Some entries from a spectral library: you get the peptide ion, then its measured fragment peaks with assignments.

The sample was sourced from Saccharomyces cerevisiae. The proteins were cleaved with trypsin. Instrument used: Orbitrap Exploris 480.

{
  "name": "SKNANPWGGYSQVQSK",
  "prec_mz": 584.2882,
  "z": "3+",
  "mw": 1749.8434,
  "mz": [101.071,105.066,115.087,125.071,129.102,130.065,130.086,132.081,136.076,147.113,159.092,170.060,186.087,193.097,198.088,198.124,216.098,216.134,221.092,228.134,234.145,251.105,256.145,258.133,268.131,278.113,284.139,298.145,300.131,306.658,313.149,315.167,330.176,341.162,342.178,344.195,345.177,362.204,365.145,366.177,377.187,382.168,385.701,391.185,398.180,401.214,411.198,428.212,436.188,439.190,443.228,453.209,456.221,461.272,470.234,480.223,481.209,493.206,498.229,515.256,524.256,533.248,536.246,547.255,553.267,555.262,564.272,571.319,572.300,574.263,589.333,592.269,595.284,612.309,618.805,619.298,639.291,656.312,659.337,669.327,676.362,703.305,720.331,726.352,776.342,798.393,839.426,855.414,879.420,895.414,896.448,912.432,913.423,935.460,936.443,953.469,1075.502,1139.540,1140.562,1236.619],
  "rel_int": [4,4,10,7,33,22,3,4,46,6,74,2,9,8,3,4,12,14,3,4,16,2,21,6,2,3,24,4,6,5,2,5,4,4,3,9,14,21,3,5,7,3,23,3,3,7,6,3,3,7,3,5,2,28,6,2,6,5,23,31,2,3,3,3,2,3,4,3,9,3,12,7,6,34,9,3,5,7,6,2,51,3,2,6,3,7,12,2,2,2,23,9,2,6,6,100,3,8,3,2],
  "label": ["immonium Q","","","","y1-H2O","","y1-NH3","","immonium Y","y1","immonium W","","NA internal","GY-CO internal","SQ-H2O internal","b2-H2O","SQ internal","b2","GY internal","QV internal","y2","YS internal","PW-CO internal","b5++","","GGY internal","PW internal","b6-NH3++","NAN internal","b6++","b3-NH3","SQV internal","b3","PWG internal","","y3-H2O","y3-NH3","y3","GGYS internal","","","","","b7-NH3++","NPW internal","b4","","b8++","","","SQVQ internal","","","y4","","","","","b5-NH3","b5","","","","","","","","y5-H2O","y5-NH3","","y5","","b6-NH3","b6","y11++","","","","y6-NH3","","y6","","","","","b7","y7","b8","y8-NH3","b9-NH3","y8","b9","","y9-H2O","y9-NH3","y9","b10","y10","",""]
}
Posterior probability: 0.99

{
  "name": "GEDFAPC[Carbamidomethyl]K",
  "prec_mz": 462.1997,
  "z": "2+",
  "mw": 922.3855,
  "mz": [102.055,110.071,115.086,120.081,124.039,129.102,130.086,133.043,136.076,141.066,141.103,142.050,147.113,149.045,155.082,159.076,167.056,169.098,170.046,175.119,187.071,199.072,217.082,219.113,225.041,227.067,230.094,235.108,245.077,251.105,258.090,258.144,263.103,276.102,284.090,289.132,290.117,302.098,307.144,313.186,328.121,329.128,334.141,341.019,343.159,359.029,374.137,386.185,399.062,403.163,404.196,429.089,444.224,453.196,457.227,475.234,531.280,593.750,610.994,622.301,719.317,737.327],
  "rel_int": [11,2,3,13,8,6,3,3,1,38,1,2,8,2,1,56,3,3,3,2,33,1,1,2,1,4,8,13,3,2,24,2,8,4,4,2,1,15,25,2,2,4,4,5,2,34,2,4,1,1,100,11,2,1,2,30,1,1,1,13,2,32],
  "label": ["immonium E","","","immonium F","","y1-H2O","y1-NH3","immonium C(cam)","","","AP-CO internal","","y1","","","a2","","AP internal","","","b2","","ED-CO internal","FA internal","","ED-H2O internal","PC[Carbamidomethyl]-CO internal","DF-CO internal","ED internal","","PC[Carbamidomethyl] internal","","DF internal","","b3-H2O","y2-H2O","y2-NH3","b3","y2","","","APC[Carbamidomethyl] internal","DFA internal","","","","","y3-H2O","","","y3","","","precursor-H2O++","","y4","","","","y5","y6-H2O","y6"]
}
Posterior probability: 0.99

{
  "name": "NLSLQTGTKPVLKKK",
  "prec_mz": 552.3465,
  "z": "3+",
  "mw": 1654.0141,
  "mz": [101.071,110.071,129.102,155.118,171.907,173.130,200.139,227.510,228.134,275.206,315.968,444.999,550.366,605.391,605.885,614.393,641.400,670.941,677.338,705.444,712.507,714.451,759.876,775.988,998.667,1055.573,1099.721,1153.703],
  "rel_int": [16,37,54,13,9,11,100,13,22,14,10,11,16,13,19,21,13,17,12,17,19,96,11,18,22,16,19,13],
  "label": ["immonium Q","","y1-H2O","","","","a2","","b2","y2","","","y10++","y11-H2O++","y11-NH3++","y11++","","y12++","","y13-H2O++","y6","y13++","","","y9","","y10",""]
}
Posterior probability: 0.99

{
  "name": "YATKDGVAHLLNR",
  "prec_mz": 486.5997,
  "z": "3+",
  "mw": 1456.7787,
  "mz": [101.071,110.071,129.067,129.102,130.086,131.081,136.076,140.070,141.103,147.113,147.127,155.118,169.134,173.129,175.119,183.113,184.109,185.092,185.166,186.124,187.144,197.128,200.139,201.123,202.120,207.114,211.109,212.104,213.087,213.161,228.134,230.114,230.150,235.108,242.151,242.186,260.197,285.200,289.165,296.199,310.213,326.698,333.700,370.171,371.748,390.242,402.246,404.242,413.248,422.269,432.245,438.308,440.261,451.280,456.318,468.287,468.784,469.279,474.934,477.293,477.788,481.241,497.294,497.779,505.799,506.303,515.329,561.823,584.414,588.312,589.317,612.346,643.378,652.389,667.372,677.364,685.463,688.385,694.389,695.373,723.429,742.481,758.414,759.421,780.456,790.445,799.504,806.405,807.480,808.466,825.492,843.533,879.516,883.538,900.549,901.553,994.552,1012.596,1028.620,1029.605],
  "rel_int": [29,22,4,85,35,5,41,6,6,64,5,12,7,27,5,11,10,14,11,11,4,11,68,10,9,13,5,11,6,6,13,9,5,11,5,5,34,4,4,4,8,15,6,4,10,12,14,6,5,6,7,9,9,6,52,18,21,5,4,89,100,6,5,23,5,19,23,5,8,5,7,10,6,10,5,8,5,5,9,18,9,33,7,16,5,6,16,5,12,9,4,13,5,5,14,24,21,7,4,7],
  "label": ["","immonium H","","","","","immonium Y","","","","","","","","y1","","","","","","","","","","","a2","","","","","","","","b2","","","","","y2","","","y5++","","","","","y3","","","","y12+++","","y8++","","","","","","","","","","","y9++","","","y4","y10++","","","","y11++","","y5","","","","","","","y6","","","","","","","b8","","","","","y8","","","","y9","","",""]
}
Posterior probability: 0.99

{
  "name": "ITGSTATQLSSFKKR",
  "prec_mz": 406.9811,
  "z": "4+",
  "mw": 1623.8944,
  "mz": [101.071,102.055,110.071,115.087,116.071,119.082,120.081,120.091,129.066,129.102,130.086,131.082,136.076,142.123,147.113,157.097,159.077,175.119,177.103,185.092,185.165,187.145,197.128,199.109,199.181,200.142,205.098,215.138,226.119,228.096,230.115,233.165,244.133,244.166,254.152,256.688,261.159,262.154,270.193,272.124,276.171,289.692,291.180,292.166,294.182,303.213,305.210,311.134,329.143,333.211,334.674,337.186,339.202,339.524,339.703,355.199,364.158,369.697,375.235,376.724,382.170,389.181,399.236,400.181,412.255,431.310,433.264,442.232,458.258,468.281,469.289,472.252,488.293,488.783,489.281,497.294,527.786,546.300,547.821,552.812,555.356,574.336,576.309,578.379,580.347,581.348,583.348,587.351,600.219,624.866,625.344,656.339,665.411,673.362,678.394,679.406,696.881,752.441,787.408,865.520],
  "rel_int": [9,5,10,4,5,9,100,6,4,77,13,5,10,5,64,4,6,22,5,4,5,13,8,4,12,6,7,7,7,4,11,31,6,13,4,5,17,6,6,19,6,4,5,13,29,7,6,4,4,5,4,10,10,5,16,4,4,6,10,22,4,8,9,4,10,7,18,6,5,5,6,4,10,27,45,9,4,19,8,4,4,13,12,6,11,21,6,10,4,5,5,6,12,34,9,8,5,28,15,18],
  "label": ["immonium Q","","","","","","immonium F","","","","","","","","","","","y1","","","","a2","b2-H2O","","","","","b2","","","","","","a3","b3-H2O","","","","","","","y4++","","","","y2","","","","y5++","","","","","","","","","","y6++","","","","","","y3","y7++","b5-H2O","","","","","y8-H2O++","y8-NH3++","","y8++","","","y9++","","","y10-H2O++","","y4","","","y10++","","","y11-H2O++","y11-NH3++","","y5","","","","y13-H2O++","y6","","y7"]
}
Posterior probability: 0.99